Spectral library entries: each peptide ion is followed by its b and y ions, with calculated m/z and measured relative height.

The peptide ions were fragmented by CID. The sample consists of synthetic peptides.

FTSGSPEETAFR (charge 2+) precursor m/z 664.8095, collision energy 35
```
249.123(92) <b2>
322.187(35) <y2>
336.155(7) <b3>
393.177(69) <b4>
393.224(69) <y3>
425.209(148) <y7^2+>
468.725(26) <y8^2+>
480.209(152) <b5>
494.272(81) <y4>
497.235(6) <y9^2+>
540.751(184) <y10^2+>
577.262(6) <b6>
591.275(85) <y11^2+>
623.315(51) <y5>
706.304(13) <b7>
752.357(32) <y6>
835.347(16) <b8>
849.410(999) <y7>
936.395(107) <b9>
936.442(107) <y8>
993.464(140) <y9>
1007.432(13) <b10>
1080.496(410) <y10>
1154.500(13) <b11>
1181.543(10) <y11>
```

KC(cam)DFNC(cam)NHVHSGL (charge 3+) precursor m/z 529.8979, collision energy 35
```
189.123(30) <y2>
207.111(2) <y4^2+>
276.118(107) <b4^2+>
276.155(107) <y3>
289.133(18) <b2>
325.174(27) <y6^2+>
333.139(23) <b5^2+>
382.196(16) <y7^2+>
404.160(72) <b3>
413.155(81) <b6^2+>
413.214(81) <y4>
462.211(64) <y8^2+>
512.283(175) <y5>
538.705(61) <b8^2+>
551.228(20) <b4>
588.240(80) <b9^2+>
592.767(228) <y10^2+>
649.342(112) <y6>
650.280(201) <y11^2+>
656.769(647) <b10^2+>
665.271(70) <b5>
700.285(103) <b11^2+>
728.796(208) <b12^2+>
730.296(999) <y12^2+>
763.385(37) <y7>
825.302(19) <b6>
923.415(23) <y8>
939.345(21) <b7>
1037.458(9) <y9>
1076.404(5) <b8>
1175.472(15) <b9>
1184.527(11) <y10>
1299.553(1) <y11>
```

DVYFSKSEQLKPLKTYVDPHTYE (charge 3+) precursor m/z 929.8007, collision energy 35
```
275.119(1) <y4^2+>
311.124(12) <y2>
378.166(29) <b3>
381.159(2) <y6^2+>
412.171(26) <y3>
414.200(2) <b7^2+>
512.225(10) <y8^2+>
525.234(16) <b4>
549.230(28) <y4>
599.293(12) <b10^2+>
612.266(21) <b5>
626.796(8) <y10^2+>
646.283(999) <y5>
663.340(3) <b11^2+>
683.338(3) <y11^2+>
731.864(24) <y12^2+>
740.361(19) <b6>
761.310(21) <y6>
768.409(9) <b13^2+>
827.393(145) <b7>
832.456(39) <b14^2+>
852.454(36) <y14^2+>
860.378(27) <y7>
882.980(78) <b15^2+>
916.483(8) <y15^2+>
956.436(39) <b8>
964.512(128) <b16^2+>
981.004(3) <y16^2+>
1014.046(159) <b17^2+>
1023.442(25) <y8>
1024.520(54) <y17^2+>
1084.495(18) <b9>
1088.568(12) <y18^2+>
1124.490(41) <y9>
1132.084(15) <y19^2+>
1188.615(104) <b20^2+>
1197.579(55) <b10>
1205.618(45) <y20^2+>
1252.584(11) <y10>
1287.150(16) <y21^2+>
1320.671(2) <b22^2+>
1325.674(74) <b11>
1336.684(1) <y22^2+>
1365.668(4) <y11>
1422.726(3) <b12>
1462.721(32) <y12>
1535.810(5) <b13>
1590.816(2) <y13>
1663.905(1) <b14>
1703.900(1) <y14>
1764.953(5) <b15>
1928.016(2) <b16>
```

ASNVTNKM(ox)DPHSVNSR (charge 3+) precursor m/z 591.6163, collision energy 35
```
175.119(1) <y1>
238.135(1) <y4^2+>
262.151(1) <y2>
273.119(12) <b3>
350.180(96) <y6^2+>
372.188(12) <b4>
376.194(10) <y3>
398.707(999) <y7^2+>
431.708(2) <b8^2+>
456.220(7) <y8^2+>
473.235(5) <b5>
475.262(34) <y4>
489.221(2) <b9^2+>
529.738(19) <y9^2+>
537.748(4) <b10^2+>
562.294(235) <y5>
606.277(26) <b11^2+>
649.793(5) <b12^2+>
650.807(25) <y11^2+>
699.328(24) <b13^2+>
699.353(24) <y6>
701.331(170) <y12^2+>
715.373(3) <b7>
750.865(38) <y13^2+>
756.349(4) <b14^2+>
796.406(37) <y7>
799.865(8) <b15^2+>
807.886(12) <y14^2+>
851.402(3) <y15^2+>
862.409(4) <b8>
911.433(6) <y8>
977.436(565) <b9>
1058.468(3) <y9>
1074.488(1) <b10>
1401.654(1) <y12>
```

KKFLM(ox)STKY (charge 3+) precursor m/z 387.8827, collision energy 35
```
129.102(69) <b2^2+>
182.081(172) <y1>
206.116(1) <y3^2+>
249.632(21) <y4^2+>
257.197(10) <b2>
259.178(7) <b4^2+>
310.176(61) <y2>
323.149(44) <y5^2+>
332.696(41) <b5^2+>
376.212(999) <b6^2+>
379.691(21) <y6^2+>
404.266(8) <b3>
411.224(23) <y3>
426.736(19) <b7^2+>
453.225(36) <y7^2+>
490.784(146) <b8^2+>
498.256(176) <y4>
517.273(228) <y8^2+>
517.350(228) <b4>
645.291(14) <y5>
664.385(5) <b5>
751.417(1) <b6>
852.465(16) <b7>
905.444(2) <y7>
```

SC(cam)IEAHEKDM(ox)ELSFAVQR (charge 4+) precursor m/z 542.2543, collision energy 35
```
175.119(34) <y1>
201.627(53) <y3^2+>
237.145(51) <y4^2+>
248.070(128) <b2>
303.178(209) <y2>
310.679(206) <y5^2+>
319.148(2) <b8^3+>
349.650(15) <b6^2+>
354.195(91) <y6^2+>
357.491(15) <b9^3+>
361.154(38) <b3>
402.246(615) <y3>
406.502(12) <b10^3+>
414.171(47) <b7^2+>
447.227(12) <y11^3+>
449.517(49) <b11^3+>
473.283(639) <y4>
475.259(49) <y8^2+>
478.219(566) <b8^2+>
487.211(701) <b12^3+>
490.197(58) <b4>
490.242(58) <y12^3+>
516.222(513) <b13^3+>
535.732(8) <b9^2+>
535.928(191) <y13^3+>
548.776(17) <y9^2+>
559.607(228) <y14^3+>
561.234(26) <b5>
565.245(173) <b14^3+>
588.924(366) <b15^3+>
602.621(82) <y15^3+>
606.290(60) <y10^2+>
609.250(28) <b10^2+>
620.352(310) <y5>
640.316(999) <y16^3+>
670.337(83) <y11^2+>
673.771(82) <b11^2+>
693.659(43) <y17^3+>
698.293(45) <b6>
707.383(478) <y6>
730.313(233) <b12^2+>
734.859(16) <y12^2+>
773.829(460) <b13^2+>
803.388(11) <y13^2+>
820.468(20) <y7>
827.335(22) <b7>
847.363(351) <b14^2+>
882.882(276) <b15^2+>
903.428(70) <y15^2+>
932.416(22) <b16^2+>
949.510(3) <y8>
955.430(11) <b8>
996.445(7) <b17^2+>
1070.457(2) <b9>
1096.546(2) <y9>
1459.619(1) <b12>
```